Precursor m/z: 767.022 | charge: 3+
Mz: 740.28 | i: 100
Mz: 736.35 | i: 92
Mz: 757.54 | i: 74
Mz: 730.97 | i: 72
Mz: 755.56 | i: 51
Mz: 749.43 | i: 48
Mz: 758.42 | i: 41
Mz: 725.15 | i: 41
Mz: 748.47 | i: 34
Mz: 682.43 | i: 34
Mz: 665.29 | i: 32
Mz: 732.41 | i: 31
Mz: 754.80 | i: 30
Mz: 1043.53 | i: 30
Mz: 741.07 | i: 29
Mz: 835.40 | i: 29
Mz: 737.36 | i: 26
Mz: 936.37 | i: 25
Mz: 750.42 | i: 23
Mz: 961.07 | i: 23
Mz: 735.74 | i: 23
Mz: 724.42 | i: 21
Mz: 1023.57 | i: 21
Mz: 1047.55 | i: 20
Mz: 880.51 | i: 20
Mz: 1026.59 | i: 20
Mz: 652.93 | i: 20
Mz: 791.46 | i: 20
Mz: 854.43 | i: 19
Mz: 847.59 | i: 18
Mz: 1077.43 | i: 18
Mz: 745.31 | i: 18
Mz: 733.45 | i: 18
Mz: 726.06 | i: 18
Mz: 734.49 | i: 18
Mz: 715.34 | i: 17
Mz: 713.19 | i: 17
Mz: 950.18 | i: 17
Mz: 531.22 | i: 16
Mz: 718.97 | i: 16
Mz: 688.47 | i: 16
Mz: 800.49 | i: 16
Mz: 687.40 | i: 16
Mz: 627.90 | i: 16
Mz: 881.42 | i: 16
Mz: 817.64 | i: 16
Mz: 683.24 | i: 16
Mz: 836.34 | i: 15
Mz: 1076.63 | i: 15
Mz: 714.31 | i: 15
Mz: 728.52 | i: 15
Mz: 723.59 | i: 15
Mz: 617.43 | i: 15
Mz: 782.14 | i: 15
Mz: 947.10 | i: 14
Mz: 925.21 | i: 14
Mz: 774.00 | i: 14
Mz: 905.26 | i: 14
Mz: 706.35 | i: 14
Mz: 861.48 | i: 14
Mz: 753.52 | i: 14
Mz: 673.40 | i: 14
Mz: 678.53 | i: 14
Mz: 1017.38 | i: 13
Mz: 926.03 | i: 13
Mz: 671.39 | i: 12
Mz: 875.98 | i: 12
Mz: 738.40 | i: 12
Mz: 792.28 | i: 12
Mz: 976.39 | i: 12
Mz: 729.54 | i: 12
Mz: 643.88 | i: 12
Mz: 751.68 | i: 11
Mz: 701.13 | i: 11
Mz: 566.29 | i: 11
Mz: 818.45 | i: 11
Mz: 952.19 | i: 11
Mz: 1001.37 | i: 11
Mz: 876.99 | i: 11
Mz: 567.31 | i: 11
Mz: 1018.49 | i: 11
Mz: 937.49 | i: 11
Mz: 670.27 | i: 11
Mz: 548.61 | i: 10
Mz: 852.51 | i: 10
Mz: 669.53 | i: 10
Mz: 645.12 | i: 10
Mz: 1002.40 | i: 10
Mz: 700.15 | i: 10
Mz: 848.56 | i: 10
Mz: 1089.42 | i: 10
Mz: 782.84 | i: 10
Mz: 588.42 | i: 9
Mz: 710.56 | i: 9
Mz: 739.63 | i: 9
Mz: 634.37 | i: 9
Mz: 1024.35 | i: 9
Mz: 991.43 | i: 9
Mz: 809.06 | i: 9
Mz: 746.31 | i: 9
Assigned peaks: y_6+ at 665.29 | b_12++ at 682.43 | y_7+ at 736.35 | y_7+ 13C at 737.36 | y_8+ at 835.40 | y_8+ 13C at 836.34 | b_16++ at 861.48 | b_8+ at 905.26 | y_9+ at 936.37 | y_9+ 13C at 937.49 | b_18++ at 961.07 | b_9+ at 976.39 | b_19++ at 1026.59 | b_10+ at 1089.42
Leading candidate: ESTMVHGYALNC(+57.02)TVASQAMTK (99%)
Mods: carbamidomethylation on C12
Chemical formula: C95H155N27O33S3
Share of listed intensity explained: 18%
Bond coverage: 10 of 20
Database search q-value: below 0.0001
Observed mass: 2298.044 Da
Residues whose order the peaks leave open: E1-Y8, N11-C12, Q17-A18, T20-K21

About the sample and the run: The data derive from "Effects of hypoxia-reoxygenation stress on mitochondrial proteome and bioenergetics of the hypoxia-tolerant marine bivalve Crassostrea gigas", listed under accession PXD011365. Taxon: Magallana gigas. Sample details: material: gill mitochondria; extract: phosphoprotein-enriched mitochondrial proteins. Proteolysis: trypsin. Fragment masses are of low resolution, good to about 0.5 m/z.